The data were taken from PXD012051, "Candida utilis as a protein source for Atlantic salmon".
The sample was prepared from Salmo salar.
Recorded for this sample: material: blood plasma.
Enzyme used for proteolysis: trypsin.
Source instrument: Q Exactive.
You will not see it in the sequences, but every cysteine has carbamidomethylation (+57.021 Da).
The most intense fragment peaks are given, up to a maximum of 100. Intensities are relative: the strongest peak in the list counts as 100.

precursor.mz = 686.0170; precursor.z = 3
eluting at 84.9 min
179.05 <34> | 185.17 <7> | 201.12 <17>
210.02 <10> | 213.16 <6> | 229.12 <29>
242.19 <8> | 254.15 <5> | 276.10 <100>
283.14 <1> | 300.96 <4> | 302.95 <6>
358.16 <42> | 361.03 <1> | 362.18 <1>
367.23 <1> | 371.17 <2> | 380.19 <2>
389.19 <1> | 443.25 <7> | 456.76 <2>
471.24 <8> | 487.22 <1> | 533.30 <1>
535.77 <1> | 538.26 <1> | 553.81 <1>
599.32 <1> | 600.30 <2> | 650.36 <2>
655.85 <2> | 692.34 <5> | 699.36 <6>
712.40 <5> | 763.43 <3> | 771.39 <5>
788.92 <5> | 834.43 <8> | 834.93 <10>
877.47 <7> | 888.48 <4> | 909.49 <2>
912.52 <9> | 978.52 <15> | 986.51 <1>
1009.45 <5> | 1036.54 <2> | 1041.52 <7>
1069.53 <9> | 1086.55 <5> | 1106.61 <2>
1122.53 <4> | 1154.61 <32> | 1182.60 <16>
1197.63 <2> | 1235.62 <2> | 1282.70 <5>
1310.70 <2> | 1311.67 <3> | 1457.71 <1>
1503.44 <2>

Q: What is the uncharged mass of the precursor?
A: From (m/z − 1.00728) × 3 we get 2055.029 Da.

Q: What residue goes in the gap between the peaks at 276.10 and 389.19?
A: The gap is 113.09, which matches leucine or isoleucine (L/I), residue mass 113.08.

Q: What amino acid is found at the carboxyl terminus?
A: Cysteine (C)

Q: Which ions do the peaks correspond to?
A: y1 +C (179.05); y2 +P (276.10); y3 +L (389.19); b2 +VE (229.12); b3 +E (358.16); b4 +I (471.24); b14++ (834.43); y3-H2O (371.17); y9-H2O (1069.53); a2 (201.12); a4 (443.25); internal IK (242.19); internal PSWTAR (699.36); b14++ 13C (834.93)

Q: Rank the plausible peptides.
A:
1) VEEIKPSWTARPICLPC	99%

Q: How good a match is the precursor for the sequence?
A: The calculated m/z comes out at 686.0167, for an error of +0.5 ppm.

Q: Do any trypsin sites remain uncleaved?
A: No missed cleavages.

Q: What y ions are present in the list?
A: y1, y2 and y3.

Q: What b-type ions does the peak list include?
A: b2, b3, b4 and b14.